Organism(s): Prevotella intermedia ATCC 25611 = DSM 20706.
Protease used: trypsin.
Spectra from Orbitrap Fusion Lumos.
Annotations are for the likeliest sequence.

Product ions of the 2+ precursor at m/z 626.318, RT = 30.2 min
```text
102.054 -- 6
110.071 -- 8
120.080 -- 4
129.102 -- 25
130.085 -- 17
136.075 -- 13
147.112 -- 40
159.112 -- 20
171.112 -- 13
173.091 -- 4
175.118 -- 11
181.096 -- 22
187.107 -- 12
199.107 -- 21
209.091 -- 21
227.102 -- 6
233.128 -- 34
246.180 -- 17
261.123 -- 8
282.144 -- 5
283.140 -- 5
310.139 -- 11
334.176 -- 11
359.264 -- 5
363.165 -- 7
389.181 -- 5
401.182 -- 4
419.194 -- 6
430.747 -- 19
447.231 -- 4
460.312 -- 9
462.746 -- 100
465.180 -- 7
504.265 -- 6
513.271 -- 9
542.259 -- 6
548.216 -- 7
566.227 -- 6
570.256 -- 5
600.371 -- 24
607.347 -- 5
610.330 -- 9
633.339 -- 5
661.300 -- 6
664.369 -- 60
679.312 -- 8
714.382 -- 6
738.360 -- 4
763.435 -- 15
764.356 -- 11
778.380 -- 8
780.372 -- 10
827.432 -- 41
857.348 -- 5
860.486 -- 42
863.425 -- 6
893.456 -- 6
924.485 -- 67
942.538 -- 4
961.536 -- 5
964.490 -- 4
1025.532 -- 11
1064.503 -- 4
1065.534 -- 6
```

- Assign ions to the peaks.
  462.746 = y8++, 924.485 = y8, 664.369 = y6, 860.486 = y8-CH4SO, 827.432 = y7, 147.112 = y1, 233.128 = internal PY-CO, 129.102 = y1-H2O, 600.371 = y6-CH4SO, 199.107 = a2, 209.091 = b2-H2O, 430.747 = y8-CH4SO++, 130.085 = y1-NH3, 246.180 = y2, 763.435 = y7-CH4SO, 136.075 = imm Y, 1025.532 = y9, 310.139 = b3-H2O, 460.312 = y4, 513.271 = y9++, 679.312 = internal PYGM[+15.9949]TL, 261.123 = internal PY, 465.180 = internal PYGM[+15.9949], 504.265 = y9-H2O++, 566.227 = internal PYGM[+15.9949]T, 227.102 = b2, 102.054 = a1, 419.194 = internal TPYG, 607.347 = y5, 961.536 = y9-CH4SO, 359.264 = y3, 570.256 = b5-H2O

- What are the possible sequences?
  EPTPYGM[+15.9949]TLVK
Confidence in the match: 0.99
Close rivals: n/a